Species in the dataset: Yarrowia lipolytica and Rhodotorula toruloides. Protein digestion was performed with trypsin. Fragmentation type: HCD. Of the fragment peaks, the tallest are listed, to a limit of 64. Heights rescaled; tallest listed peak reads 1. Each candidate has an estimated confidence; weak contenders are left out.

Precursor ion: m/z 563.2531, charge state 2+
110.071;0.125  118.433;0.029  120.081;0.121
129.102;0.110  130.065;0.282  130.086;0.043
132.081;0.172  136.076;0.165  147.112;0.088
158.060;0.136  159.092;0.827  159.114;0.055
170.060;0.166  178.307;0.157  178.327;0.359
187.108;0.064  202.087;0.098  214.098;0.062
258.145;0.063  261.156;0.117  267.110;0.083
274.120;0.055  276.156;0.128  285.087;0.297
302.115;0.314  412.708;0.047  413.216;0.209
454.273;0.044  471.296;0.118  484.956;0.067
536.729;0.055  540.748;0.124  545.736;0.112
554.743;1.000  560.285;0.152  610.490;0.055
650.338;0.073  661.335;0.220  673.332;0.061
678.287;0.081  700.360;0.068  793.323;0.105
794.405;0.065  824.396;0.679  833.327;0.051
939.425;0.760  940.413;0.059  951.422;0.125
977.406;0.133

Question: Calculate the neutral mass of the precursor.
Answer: First m/z − 1.00728, then × 2: 1124.492 Da.

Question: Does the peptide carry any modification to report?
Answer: No modification to report.

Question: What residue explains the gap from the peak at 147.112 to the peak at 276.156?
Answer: The spacing of 129.044 matches glutamate (E), whose residue mass is 129.043.

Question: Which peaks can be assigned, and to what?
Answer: 147.112 [y1 +K] | 276.156 [y2 +E] | 413.216 [y3 +H] | 560.285 [y4 +F] | 661.335 [y5 +T] | 824.396 [y6 +Y] | 939.425 [y7 +D] | 302.115 [b2 +WD] | 129.102 [y1-H2O] | 130.086 [y1-NH3] | 258.145 [y2-H2O] | 274.120 [a2] | 554.743 [prec-NH3^2+] | 267.110 [internal HE] | 110.071 [imm(H)] | 120.081 [imm(F)] | 136.076 [imm(Y)] | 159.092 [imm(W)]

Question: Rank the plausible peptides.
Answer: WDYTFHEK (99%)

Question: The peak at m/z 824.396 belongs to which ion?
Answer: The ion at m/z 824.396 is y6, corresponding to the last 6 residues (YTFHEK), charge 1+.

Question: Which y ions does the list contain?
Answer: y1, y2, y3, y4, y5, y6 and y7.

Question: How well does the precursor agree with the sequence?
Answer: The calculated m/z equals 563.2536; accordingly, the error equals -0.9 ppm.

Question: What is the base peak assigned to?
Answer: The ion prec-NH3^2+ accounts for m/z 554.743: the whole peptide after loss of ammonia.